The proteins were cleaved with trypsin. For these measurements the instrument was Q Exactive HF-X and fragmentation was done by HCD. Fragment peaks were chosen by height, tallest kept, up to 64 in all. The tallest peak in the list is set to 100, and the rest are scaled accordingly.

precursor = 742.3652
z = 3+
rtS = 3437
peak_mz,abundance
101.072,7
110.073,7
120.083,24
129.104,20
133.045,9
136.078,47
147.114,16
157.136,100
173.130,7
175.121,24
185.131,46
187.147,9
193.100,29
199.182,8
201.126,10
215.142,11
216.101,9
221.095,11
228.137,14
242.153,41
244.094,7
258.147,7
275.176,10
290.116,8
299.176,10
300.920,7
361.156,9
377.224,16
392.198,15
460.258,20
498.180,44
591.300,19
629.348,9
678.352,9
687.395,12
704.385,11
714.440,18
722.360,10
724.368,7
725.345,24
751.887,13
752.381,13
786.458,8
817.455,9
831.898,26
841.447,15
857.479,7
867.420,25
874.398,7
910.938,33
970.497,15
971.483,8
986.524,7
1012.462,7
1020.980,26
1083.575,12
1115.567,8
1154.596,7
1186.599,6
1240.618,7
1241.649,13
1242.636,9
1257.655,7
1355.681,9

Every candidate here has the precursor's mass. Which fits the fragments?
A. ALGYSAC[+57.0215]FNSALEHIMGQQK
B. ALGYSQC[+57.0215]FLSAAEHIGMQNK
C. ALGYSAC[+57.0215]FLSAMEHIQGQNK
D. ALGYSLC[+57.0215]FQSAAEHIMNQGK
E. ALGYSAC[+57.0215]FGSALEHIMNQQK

Answer: A (ALGYSAC[+57.0215]FNSALEHIMGQQK). For the b and y ions, the match counts are 18 for A, 6 for B, 10 for C, 6 for D and 11 for E.

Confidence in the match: 0.99
Assigned peaks: Imm-Q (101.072); Imm-H (110.073); Imm-F (120.083); y1-H2O (129.104); Imm-C(cam) (133.045); Imm-Y (136.078); y1 (147.114); a2 (157.136); b2 (185.131); int. GY-CO (193.100); int. GY (221.095); b3 (242.153); y2-NH3 (258.147); y2 (275.176); y4 (460.258); y5 (591.300); y12 2+ (678.352); y6 (704.385); y13 2+ (751.887); y13 2+ M+1 (752.381); y14 2+ (831.898); y7 (841.447); y15 2+ (867.420); y16 2+ (910.938); y8 (970.497); y18-NH3 2+ (1012.462); y18 2+ (1020.980); y9 (1083.575); y11 (1241.649); y12 (1355.681)